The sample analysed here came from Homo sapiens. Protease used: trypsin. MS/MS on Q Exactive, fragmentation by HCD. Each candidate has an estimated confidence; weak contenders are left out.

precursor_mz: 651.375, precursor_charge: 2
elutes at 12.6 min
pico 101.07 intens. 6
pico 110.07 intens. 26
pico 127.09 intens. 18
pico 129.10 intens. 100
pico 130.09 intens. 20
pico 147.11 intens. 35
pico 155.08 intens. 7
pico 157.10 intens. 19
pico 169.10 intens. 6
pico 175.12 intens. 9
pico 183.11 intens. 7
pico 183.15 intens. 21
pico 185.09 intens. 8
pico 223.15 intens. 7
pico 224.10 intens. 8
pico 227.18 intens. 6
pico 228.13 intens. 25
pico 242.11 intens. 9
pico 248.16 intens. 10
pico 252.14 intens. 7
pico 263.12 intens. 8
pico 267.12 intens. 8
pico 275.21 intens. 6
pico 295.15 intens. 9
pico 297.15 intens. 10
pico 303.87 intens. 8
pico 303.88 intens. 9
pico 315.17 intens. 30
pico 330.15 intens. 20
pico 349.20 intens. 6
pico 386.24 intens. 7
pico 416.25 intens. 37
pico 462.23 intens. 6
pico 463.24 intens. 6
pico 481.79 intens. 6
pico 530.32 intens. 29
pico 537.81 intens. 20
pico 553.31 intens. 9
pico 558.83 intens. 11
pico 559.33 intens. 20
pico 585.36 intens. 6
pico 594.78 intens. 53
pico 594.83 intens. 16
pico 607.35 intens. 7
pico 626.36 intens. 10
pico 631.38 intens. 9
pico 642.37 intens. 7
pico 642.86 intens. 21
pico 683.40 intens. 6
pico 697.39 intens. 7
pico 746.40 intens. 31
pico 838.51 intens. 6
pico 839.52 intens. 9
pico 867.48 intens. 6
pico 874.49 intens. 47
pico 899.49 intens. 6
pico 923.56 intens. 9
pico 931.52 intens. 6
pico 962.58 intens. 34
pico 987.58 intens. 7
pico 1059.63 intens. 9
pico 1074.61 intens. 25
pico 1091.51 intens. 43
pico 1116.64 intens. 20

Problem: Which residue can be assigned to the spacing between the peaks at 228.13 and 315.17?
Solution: Taking the difference yields 87.04, in agreement with serine (S), residue mass 87.03.

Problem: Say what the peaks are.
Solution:
y(1) +K: 147.11
y(2) +K: 275.21
y(5) +VEQ: 631.38
y(6) +D: 746.40
y(7) +K: 874.49
y(8) +I: 987.58
y(9) +S: 1074.61
y(9)(2+): 537.81
y(10)(2+) +N: 594.83
b(2) +LN: 228.13
b(3) +S: 315.17
b(8): 899.49
y(1)-H2O: 129.10
y(1)-NH3: 130.09
y(3)-NH3: 386.24
b(3)-H2O: 297.15
precursor-H2O(2+): 642.37
precursor-NH3(2+): 642.86
imm(Q): 101.07

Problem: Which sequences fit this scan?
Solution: LNSIKDVEQKK, 0.99

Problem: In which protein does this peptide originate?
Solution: ATP-binding cassette sub-family E member 1 (ABCE1, P61221), residues 580 to 590.